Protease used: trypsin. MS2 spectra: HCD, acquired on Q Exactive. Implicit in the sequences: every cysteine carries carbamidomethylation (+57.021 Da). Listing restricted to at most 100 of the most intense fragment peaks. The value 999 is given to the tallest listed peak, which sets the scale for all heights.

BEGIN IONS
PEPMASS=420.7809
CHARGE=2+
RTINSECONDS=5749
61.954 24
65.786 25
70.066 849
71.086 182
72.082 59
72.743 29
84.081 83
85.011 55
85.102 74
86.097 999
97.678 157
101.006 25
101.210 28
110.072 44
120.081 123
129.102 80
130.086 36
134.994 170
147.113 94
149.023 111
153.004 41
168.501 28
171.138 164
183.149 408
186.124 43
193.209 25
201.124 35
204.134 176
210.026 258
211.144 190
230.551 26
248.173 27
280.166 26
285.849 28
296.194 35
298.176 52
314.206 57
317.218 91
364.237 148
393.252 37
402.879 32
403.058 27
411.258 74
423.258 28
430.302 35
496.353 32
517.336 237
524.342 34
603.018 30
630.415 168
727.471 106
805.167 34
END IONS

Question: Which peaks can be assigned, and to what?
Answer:
ion	m/z
imm P	70.066
imm K-NH3	84.081
imm L/I	86.097
y1-H2O+	129.102
y1-NH3+	130.086
y1+	147.113
a2+	183.149
y2-H2O+	186.124
internal LS	201.124
y2+	204.134
b2+	211.144
internal PLS-H2O	280.166
internal LSL-H2O	296.194
internal PLS	298.176
internal LSL	314.206
y3+	317.218
y7++	364.237
b4-H2O+	393.252
b4+	411.258
y4+	430.302
a5+	496.353
y5+	517.336
b5+	524.342
y6+	630.415
y7+	727.471

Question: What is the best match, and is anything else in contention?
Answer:
* LPLSLIGK (prob. 99%)